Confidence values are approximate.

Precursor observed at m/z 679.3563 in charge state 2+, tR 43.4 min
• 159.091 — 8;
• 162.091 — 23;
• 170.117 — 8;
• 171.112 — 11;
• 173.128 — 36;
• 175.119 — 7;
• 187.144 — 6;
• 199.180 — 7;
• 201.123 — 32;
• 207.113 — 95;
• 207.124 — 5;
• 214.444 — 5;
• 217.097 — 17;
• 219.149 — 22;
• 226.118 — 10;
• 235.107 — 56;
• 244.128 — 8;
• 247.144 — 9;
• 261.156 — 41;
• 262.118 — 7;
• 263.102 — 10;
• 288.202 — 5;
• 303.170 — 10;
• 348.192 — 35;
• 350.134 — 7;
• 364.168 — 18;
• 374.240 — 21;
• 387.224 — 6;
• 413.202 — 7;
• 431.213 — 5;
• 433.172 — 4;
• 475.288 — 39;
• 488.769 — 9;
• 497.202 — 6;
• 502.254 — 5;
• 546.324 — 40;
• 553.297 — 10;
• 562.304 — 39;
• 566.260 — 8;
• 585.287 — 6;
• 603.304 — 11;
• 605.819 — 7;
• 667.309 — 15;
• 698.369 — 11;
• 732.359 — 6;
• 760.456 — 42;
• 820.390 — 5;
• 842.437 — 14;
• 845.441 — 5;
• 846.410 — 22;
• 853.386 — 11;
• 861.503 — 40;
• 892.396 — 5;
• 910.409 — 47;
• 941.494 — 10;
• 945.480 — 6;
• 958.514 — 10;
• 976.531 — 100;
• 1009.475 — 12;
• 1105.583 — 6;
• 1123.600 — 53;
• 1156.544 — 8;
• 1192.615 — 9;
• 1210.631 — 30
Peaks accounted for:
mz,ion
261.156,y2
374.240,y3
475.288,y4
546.324,y5
760.456,y6
861.503,y7
976.531,y8
488.769,y8++
1123.600,y9
562.304,y9++
1210.631,y10
605.819,y10++
235.107,b2
497.202,b4
244.128,y2-NH3
958.514,y8-H2O
1105.583,y9-H2O
553.297,y9-H2O++
1192.615,y10-H2O
217.097,b2-H2O
364.168,b3-H2O
207.113,a2
263.102,internal FD
350.134,internal SFD
387.224,internal TK[hydroxyisobutyryl]A
413.202,internal DTK[hydroxyisobutyryl]-H2O
431.213,internal DTK[hydroxyisobutyryl]
502.254,internal DTK[hydroxyisobutyryl]A
ID: FSFDTK[hydroxyisobutyryl]ATINK - probable
PTMs: hydroxyisobutyrylation on K6 | Chemical formula: C62H96N14O20 | Calculated monoisotopic mass: 1356.6925 Da | Share of listed intensity explained: 62% | Cleavages seen: 9 of 10 | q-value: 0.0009 | Residues whose order the peaks leave open: N10-K11

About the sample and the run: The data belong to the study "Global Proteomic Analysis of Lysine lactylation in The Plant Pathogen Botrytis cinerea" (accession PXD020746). Recorded for this sample: organism: Botrytis cinerea; strain: B05.10; material: mycelium; genotype: wild type; medium: YEPD; extract: anti-lactyllysine enriched tryptic peptides. The digest was prepared with trypsin. Instrument: Q Exactive HF, HCD.